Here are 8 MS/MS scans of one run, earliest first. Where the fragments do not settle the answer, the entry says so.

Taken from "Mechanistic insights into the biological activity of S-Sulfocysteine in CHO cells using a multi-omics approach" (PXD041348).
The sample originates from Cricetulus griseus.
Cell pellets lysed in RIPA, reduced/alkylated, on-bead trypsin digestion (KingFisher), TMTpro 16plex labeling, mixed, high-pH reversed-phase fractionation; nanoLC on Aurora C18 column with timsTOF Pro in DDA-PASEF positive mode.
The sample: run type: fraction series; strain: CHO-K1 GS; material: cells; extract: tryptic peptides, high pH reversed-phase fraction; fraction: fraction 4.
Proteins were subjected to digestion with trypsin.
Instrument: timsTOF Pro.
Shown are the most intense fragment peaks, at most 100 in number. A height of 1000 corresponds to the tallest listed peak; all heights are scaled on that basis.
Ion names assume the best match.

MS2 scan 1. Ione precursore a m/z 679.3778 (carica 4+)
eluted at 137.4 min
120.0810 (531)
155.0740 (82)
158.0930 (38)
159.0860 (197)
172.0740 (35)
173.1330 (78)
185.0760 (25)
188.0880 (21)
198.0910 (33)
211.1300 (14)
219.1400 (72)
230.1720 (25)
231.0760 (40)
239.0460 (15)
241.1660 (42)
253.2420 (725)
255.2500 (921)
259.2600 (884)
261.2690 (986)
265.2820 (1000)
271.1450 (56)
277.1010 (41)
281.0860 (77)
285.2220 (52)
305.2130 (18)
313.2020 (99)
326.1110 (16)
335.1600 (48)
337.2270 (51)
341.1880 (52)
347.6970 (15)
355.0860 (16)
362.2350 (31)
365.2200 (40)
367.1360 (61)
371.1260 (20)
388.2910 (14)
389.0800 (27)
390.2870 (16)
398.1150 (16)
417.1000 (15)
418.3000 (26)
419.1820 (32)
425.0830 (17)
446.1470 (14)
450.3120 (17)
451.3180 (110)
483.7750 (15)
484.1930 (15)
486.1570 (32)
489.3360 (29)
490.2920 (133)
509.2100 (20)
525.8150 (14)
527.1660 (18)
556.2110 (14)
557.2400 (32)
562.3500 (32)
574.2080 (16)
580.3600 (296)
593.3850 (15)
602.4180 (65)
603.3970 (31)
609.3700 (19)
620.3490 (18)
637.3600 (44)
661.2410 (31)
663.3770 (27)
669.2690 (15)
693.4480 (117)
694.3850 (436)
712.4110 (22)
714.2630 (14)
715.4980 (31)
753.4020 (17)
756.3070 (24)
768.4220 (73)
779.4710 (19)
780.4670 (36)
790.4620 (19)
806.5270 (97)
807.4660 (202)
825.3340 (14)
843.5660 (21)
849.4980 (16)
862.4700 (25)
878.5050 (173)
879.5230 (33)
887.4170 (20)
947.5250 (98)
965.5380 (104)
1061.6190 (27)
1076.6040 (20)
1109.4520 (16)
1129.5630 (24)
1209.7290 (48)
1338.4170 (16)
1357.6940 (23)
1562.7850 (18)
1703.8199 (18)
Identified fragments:
| m/z | ion |
|---|---|
| 451.3180 | y1 |
| 580.3600 | y2 |
| 693.4480 | y3 |
| 806.5270 | y4 |
| 362.2350 | b1 |
| 490.2920 | b2 |
| 637.3600 | b3 |
| 694.3850 | b4 |
| 807.4660 | b5 |
| 878.5050 | b6 |
| 965.5380 | b7 |
| 562.3500 | y2-18 |
| 947.5250 | b7-18 |
| 609.3700 | a3 |
| 779.4710 | a5 |
| 120.0810 | imm F |
| 305.2130 | intact tag |
Call: (+304.21)-GQFGLASIC(+57.02)NGGGGASAVLIEK(+304.21) - secure

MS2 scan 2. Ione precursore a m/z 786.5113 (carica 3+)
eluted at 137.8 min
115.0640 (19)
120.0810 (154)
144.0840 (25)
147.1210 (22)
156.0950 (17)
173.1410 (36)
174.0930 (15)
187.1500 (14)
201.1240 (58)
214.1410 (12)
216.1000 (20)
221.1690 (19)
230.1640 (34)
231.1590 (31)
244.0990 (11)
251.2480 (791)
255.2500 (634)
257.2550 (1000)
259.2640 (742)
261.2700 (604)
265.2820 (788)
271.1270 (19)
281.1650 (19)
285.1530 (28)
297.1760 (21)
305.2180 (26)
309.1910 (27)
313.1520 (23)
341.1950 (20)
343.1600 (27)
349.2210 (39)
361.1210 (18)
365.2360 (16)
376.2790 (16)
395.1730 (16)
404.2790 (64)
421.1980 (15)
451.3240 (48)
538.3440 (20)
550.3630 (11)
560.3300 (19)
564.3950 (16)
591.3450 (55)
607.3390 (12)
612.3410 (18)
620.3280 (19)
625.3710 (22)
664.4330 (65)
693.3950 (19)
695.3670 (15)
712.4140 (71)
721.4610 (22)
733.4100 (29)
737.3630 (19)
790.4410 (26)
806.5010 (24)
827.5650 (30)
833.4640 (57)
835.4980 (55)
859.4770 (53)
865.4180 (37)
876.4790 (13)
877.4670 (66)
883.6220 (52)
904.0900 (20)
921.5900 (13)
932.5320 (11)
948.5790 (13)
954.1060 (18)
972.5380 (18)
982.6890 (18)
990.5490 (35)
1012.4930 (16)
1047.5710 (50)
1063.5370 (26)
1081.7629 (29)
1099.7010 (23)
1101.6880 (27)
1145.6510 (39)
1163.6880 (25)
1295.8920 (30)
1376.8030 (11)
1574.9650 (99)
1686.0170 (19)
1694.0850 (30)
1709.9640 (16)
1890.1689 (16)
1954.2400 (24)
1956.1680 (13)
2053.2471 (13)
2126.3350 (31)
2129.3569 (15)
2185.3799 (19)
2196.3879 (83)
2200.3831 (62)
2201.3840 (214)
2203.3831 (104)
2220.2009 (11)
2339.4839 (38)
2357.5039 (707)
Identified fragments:
| m/z | ion |
|---|---|
| 451.3240 | y1 |
| 883.6220 | y2 |
| 982.6890 | y3 |
| 1081.7629 | y4 |
| 1295.8920 | y6 |
| 1694.0850 | y10 |
| 904.0900 | y11^2+ |
| 1954.2400 | y12 |
| 404.2790 | b1 |
| 664.4330 | b3 |
| 721.4610 | b4 |
| 835.4980 | b5 |
| 948.5790 | b6 |
| 1163.6880 | b8 |
| 954.1060 | b12^2+ |
| 1145.6510 | b8-18 |
| 1890.1689 | b12-17 |
| 2357.5039 | prec |
| 120.0810 | imm F |
Call: (+304.21)-VFIGNLNTLVVK(+304.21)K(+304.21) - probable

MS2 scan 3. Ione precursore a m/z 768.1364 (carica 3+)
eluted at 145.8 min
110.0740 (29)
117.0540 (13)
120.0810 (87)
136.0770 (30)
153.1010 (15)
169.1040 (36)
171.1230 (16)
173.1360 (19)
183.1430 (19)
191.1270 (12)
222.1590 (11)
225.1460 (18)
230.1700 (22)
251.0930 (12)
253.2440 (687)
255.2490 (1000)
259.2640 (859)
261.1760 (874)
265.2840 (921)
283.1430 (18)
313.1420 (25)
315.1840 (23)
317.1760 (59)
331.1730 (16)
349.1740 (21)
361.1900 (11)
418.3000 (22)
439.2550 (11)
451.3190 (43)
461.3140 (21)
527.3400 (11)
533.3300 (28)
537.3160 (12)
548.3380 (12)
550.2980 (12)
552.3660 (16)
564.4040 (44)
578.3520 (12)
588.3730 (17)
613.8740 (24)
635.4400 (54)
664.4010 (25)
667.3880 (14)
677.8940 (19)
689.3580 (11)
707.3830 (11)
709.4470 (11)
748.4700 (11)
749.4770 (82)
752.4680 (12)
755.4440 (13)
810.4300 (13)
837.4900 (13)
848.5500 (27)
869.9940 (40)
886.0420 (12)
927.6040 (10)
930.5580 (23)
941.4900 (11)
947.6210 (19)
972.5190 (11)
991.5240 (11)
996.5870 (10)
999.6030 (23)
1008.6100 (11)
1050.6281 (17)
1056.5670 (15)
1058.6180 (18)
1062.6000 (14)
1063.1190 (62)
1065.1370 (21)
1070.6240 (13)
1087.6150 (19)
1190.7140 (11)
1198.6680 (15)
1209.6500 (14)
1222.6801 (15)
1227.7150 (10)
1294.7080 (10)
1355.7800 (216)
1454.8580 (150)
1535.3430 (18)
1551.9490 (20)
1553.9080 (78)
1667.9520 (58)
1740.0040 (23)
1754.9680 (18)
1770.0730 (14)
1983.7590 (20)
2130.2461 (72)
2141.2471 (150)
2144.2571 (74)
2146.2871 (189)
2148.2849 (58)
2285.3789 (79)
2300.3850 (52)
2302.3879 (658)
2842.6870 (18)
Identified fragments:
| m/z | ion |
|---|---|
| 451.3190 | y1 |
| 564.4040 | y2 |
| 635.4400 | y3 |
| 749.4770 | y4 |
| 848.5500 | y5 |
| 947.6210 | y6 |
| 1190.7140 | y8 |
| 1770.0730 | y10 |
| 418.3000 | b1 |
| 533.3300 | b2 |
| 613.8740 | b5^2+ |
| 1355.7800 | b6 |
| 1454.8580 | b7 |
| 1553.9080 | b8 |
| 1667.9520 | b9 |
| 869.9940 | b10^2+ |
| 548.3380 | b4-17^2+ |
| 2302.3879 | prec |
| 120.0810 | imm F |
Call: (+304.21)-LDK(+304.21)FNEVVNALK(+304.21) - probable

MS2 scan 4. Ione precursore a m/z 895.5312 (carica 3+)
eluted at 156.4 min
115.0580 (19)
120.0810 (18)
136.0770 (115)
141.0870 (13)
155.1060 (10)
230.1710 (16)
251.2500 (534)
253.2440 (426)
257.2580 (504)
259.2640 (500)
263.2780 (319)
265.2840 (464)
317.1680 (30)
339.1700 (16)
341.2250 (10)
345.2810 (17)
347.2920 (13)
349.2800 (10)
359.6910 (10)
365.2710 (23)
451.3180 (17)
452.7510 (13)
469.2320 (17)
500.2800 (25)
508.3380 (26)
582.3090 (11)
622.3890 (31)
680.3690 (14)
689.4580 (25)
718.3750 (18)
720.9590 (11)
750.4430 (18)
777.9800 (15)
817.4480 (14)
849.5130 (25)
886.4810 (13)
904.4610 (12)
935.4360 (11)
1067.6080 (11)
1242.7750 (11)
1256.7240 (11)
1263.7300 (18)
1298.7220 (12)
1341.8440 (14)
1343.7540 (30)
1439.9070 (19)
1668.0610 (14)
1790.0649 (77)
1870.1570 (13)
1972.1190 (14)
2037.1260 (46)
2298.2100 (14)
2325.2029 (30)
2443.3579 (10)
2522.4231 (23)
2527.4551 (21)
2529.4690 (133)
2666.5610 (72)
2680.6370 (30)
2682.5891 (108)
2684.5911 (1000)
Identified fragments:
| m/z | ion |
|---|---|
| 451.3180 | y1 |
| 1242.7750 | y5 |
| 1341.8440 | y6 |
| 720.9590 | y7^2+ |
| 777.9800 | y8^2+ |
| 718.3750 | b5 |
| 817.4480 | b6 |
| 1343.7540 | b11 |
| 886.4810 | b7-18 |
| 2684.5911 | prec |
Call: (+304.21)-GGGNQVSLLNVVMDLK(+304.21)K(+304.21) - probable

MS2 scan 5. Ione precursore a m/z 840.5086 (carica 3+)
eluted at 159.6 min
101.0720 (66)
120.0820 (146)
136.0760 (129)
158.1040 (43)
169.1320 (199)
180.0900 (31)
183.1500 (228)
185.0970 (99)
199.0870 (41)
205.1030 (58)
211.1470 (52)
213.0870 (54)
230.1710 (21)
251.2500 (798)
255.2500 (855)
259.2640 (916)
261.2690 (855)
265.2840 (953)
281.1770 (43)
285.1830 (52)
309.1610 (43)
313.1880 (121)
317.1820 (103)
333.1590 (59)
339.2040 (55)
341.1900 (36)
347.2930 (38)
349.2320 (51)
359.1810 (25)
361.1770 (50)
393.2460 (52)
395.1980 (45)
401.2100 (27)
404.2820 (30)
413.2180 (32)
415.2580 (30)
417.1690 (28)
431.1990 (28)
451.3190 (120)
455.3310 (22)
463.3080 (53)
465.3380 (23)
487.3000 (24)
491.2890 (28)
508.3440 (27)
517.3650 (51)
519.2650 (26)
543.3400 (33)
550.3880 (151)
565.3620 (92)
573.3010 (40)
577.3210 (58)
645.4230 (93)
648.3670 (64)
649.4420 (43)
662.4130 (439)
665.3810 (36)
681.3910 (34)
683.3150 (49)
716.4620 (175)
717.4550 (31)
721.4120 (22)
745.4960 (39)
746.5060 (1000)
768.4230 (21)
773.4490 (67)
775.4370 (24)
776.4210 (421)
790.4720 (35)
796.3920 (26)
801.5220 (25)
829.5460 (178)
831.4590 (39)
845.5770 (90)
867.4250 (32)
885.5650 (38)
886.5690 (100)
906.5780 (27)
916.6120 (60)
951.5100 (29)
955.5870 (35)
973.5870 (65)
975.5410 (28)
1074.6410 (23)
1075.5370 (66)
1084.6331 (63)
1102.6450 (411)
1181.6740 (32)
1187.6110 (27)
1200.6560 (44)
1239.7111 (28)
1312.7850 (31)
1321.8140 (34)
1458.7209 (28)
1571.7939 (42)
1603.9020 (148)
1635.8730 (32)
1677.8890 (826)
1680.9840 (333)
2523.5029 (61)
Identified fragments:
| m/z | ion |
|---|---|
| 451.3190 | y1 |
| 550.3880 | y2 |
| 746.5060 | y4 |
| 845.5770 | y5 |
| 916.6120 | y6 |
| 404.2820 | b1 |
| 517.3650 | b2 |
| 645.4230 | b3 |
| 716.4620 | b4 |
| 829.5460 | b5 |
| 886.5690 | b6 |
| 973.5870 | b7 |
| 1102.6450 | b8 |
| 1312.7850 | b10 |
| 1603.9020 | b12 |
| 955.5870 | b7-18 |
| 1084.6331 | b8-18 |
| 1181.6740 | b9-18 |
| 1074.6410 | a8 |
| 313.1880 | int LQA |
| 339.2040 | int PIQ |
| 573.3010 | int PIQYA |
| 101.0720 | imm Q |
| 136.0760 | imm Y |
Call: (+304.21)-VLQALGSEPIQYAVPVVK(+304.21) - secure

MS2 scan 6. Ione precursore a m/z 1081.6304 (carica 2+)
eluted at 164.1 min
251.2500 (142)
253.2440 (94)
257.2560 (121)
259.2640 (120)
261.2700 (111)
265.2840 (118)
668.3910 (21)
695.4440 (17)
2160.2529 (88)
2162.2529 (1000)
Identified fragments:
| m/z | ion |
|---|---|
| 695.4440 | y3 |
| 668.3910 | b3 |
| 2162.2529 | prec |
Call: (+304.21)-LYSPSQIGAFVLMK(+304.21) - uncertain

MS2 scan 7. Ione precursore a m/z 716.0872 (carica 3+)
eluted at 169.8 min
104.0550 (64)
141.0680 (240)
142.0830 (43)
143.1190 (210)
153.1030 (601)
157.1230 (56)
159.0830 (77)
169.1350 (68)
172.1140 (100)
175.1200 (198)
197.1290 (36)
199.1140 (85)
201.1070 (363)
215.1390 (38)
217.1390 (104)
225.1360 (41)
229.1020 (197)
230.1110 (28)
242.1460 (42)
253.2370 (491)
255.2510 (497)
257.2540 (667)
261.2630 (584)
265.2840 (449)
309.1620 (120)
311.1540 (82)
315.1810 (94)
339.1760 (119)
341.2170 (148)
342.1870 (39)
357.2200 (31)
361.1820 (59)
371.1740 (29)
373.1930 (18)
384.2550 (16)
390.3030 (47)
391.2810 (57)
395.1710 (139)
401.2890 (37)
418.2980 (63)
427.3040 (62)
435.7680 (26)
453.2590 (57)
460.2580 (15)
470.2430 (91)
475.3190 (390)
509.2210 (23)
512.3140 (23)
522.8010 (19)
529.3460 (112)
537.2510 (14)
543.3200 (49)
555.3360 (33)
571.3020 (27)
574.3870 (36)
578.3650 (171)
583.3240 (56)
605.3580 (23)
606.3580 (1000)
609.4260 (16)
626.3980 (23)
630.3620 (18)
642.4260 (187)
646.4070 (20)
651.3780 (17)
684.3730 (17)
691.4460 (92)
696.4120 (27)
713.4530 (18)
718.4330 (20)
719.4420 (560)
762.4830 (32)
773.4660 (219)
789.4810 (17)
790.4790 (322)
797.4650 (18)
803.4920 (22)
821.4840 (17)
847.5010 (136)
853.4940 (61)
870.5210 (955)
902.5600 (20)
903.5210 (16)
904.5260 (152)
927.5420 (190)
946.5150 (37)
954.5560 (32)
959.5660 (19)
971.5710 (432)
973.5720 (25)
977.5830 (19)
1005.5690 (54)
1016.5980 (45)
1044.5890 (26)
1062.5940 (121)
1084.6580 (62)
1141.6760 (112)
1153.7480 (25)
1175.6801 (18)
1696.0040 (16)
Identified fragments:
| m/z | ion |
|---|---|
| 175.1200 | y1 |
| 401.2890 | y3 |
| 529.3460 | y4 |
| 642.4260 | y5 |
| 773.4660 | y6 |
| 870.5210 | y7 |
| 435.7680 | y7^2+ |
| 971.5710 | y8 |
| 1084.6580 | y9 |
| 1141.6760 | y10 |
| 418.2980 | b1 |
| 475.3190 | b2 |
| 606.3580 | b3 |
| 719.4420 | b4 |
| 790.4790 | b5 |
| 847.5010 | b6 |
| 904.5260 | b7 |
| 1005.5690 | b8 |
| 1062.5940 | b9 |
| 1175.6801 | b10 |
| 384.2550 | y3-17 |
| 512.3140 | y4-17 |
| 853.4940 | y7-17 |
| 954.5560 | y8-17 |
| 1044.5890 | b9-18 |
| 390.3030 | a1 |
| 578.3650 | a3 |
| 691.4460 | a4 |
| 762.4830 | a5 |
| 977.5830 | a8 |
| 197.1290 | int IT-18 |
| 201.1070 | int PM-28 |
| 215.1390 | int IT |
| 229.1020 | int PM |
| 342.1870 | int PML |
| 373.1930 | int MLQ |
| 470.2430 | int PMLQ |
| 583.3240 | int PMLQL |
| 696.4120 | int PMLQLI |
| 104.0550 | imm M |
Call: (+304.21)-LGMIAGGTGITPMLQLIR - secure

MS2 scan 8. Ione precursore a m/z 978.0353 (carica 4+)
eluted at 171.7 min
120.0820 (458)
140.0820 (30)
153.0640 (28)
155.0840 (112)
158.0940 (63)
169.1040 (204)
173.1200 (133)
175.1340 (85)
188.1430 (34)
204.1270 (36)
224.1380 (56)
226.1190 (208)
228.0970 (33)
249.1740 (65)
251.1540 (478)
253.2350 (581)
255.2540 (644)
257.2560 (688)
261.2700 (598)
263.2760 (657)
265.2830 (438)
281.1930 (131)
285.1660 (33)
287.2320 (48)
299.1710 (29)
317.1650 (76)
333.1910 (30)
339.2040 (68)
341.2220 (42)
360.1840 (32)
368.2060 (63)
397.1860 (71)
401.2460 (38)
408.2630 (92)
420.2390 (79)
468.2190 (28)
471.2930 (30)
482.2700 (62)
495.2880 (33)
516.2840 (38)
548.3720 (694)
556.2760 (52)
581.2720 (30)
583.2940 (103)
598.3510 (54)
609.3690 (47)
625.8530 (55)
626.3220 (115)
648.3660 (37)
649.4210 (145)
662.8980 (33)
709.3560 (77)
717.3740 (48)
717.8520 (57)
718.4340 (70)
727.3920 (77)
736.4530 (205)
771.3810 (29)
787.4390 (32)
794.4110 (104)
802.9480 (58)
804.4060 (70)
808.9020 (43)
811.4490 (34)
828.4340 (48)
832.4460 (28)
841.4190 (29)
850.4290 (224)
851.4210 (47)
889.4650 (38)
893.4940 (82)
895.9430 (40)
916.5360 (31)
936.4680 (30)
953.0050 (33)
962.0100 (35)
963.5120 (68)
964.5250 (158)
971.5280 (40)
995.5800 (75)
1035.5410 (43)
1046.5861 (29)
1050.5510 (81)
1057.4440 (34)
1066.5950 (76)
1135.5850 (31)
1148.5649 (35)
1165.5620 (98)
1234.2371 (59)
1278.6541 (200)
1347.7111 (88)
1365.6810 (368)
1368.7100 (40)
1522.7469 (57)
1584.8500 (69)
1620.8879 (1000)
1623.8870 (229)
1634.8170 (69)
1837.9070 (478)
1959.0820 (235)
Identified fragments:
| m/z | ion |
|---|---|
| 548.3720 | y2 |
| 649.4210 | y3 |
| 736.4530 | y4 |
| 995.5800 | y7 |
| 1066.5950 | y8 |
| 1620.8879 | y14 |
| 1959.0820 | y18 |
| 420.2390 | b1 |
| 850.4290 | b5 |
| 963.5120 | b6 |
| 1050.5510 | b7 |
| 1165.5620 | b8 |
| 1278.6541 | b9 |
| 1365.6810 | b10 |
| 1837.9070 | b15 |
| 718.4340 | y4-18 |
| 648.3660 | y10-17^2+ |
| 971.5280 | y18-17^2+ |
| 1634.8170 | b13-18 |
| 226.1190 | int PAG |
| 299.1710 | int LQG |
| 339.2040 | int GLPA |
| 120.0820 | imm F |
Call: (+304.21)-DPFADLSDLSSSLQGLPAGLPPGGFVATSASTPK(+304.21) - probable